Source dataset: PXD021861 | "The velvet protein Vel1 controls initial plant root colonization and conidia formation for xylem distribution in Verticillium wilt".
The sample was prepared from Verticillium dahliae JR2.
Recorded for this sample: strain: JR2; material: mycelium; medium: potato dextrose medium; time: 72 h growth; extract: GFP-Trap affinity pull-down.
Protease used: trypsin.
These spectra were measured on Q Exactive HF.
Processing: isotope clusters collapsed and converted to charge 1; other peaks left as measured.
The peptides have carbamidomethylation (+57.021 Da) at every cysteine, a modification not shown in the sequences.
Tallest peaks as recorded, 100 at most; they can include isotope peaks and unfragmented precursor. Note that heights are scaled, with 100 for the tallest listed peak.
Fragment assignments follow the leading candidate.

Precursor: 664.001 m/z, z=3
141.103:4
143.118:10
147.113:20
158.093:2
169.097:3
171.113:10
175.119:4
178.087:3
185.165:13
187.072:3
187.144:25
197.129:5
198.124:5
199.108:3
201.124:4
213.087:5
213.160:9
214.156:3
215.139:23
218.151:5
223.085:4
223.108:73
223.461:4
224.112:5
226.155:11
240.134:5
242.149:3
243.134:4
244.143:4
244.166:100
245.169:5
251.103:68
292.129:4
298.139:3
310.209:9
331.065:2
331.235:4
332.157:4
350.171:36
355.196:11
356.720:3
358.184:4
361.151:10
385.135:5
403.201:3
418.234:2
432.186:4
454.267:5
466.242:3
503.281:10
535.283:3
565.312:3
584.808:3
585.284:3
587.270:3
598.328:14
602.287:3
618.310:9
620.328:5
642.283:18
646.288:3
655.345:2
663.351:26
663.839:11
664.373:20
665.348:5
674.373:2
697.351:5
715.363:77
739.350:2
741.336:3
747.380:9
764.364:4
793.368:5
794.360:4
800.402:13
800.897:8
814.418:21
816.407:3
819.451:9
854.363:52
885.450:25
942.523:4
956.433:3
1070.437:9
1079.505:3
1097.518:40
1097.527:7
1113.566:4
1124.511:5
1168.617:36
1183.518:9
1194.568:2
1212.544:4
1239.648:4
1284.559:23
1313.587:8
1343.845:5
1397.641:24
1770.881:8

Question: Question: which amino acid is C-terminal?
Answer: The residue is lysine (K).

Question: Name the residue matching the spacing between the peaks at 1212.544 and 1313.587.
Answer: Measured gap 101.043 versus residue mass 101.048: a match to threonine (T).

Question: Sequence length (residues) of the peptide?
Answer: The peptide has 18 residues.

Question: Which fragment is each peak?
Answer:
m/z 147.113: y1 +K
m/z 244.166: y2 +P
m/z 814.418: y7
m/z 885.450: y8 +A
m/z 1097.518: y10 +PD
m/z 1212.544: y11 +D
m/z 1313.587: y12 +T
m/z 764.364: y14 2+ +TL
m/z 251.103: b2 +SY
m/z 350.171: b3 +V
m/z 816.407: b15 2+
m/z 226.155: y2-H2O
m/z 1079.505: y10-H2O
m/z 332.157: b3-H2O
m/z 223.108: a2
m/z 224.112: a2 isotope
m/z 245.169: y2 isotope

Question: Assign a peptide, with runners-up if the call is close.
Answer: SYVLTLTDPDAPSRDDPK
Posterior probability: 0.90

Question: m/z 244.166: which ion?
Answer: What appears at m/z 244.166 is y2, namely the last 2 residues (PK), charge 1+.

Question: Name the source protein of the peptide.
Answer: Carboxypeptidase Y inhibitor (BJF96_g24, A0A2J8CGS1), residues 104 to 121.

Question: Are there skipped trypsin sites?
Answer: 1 skipped, after R14.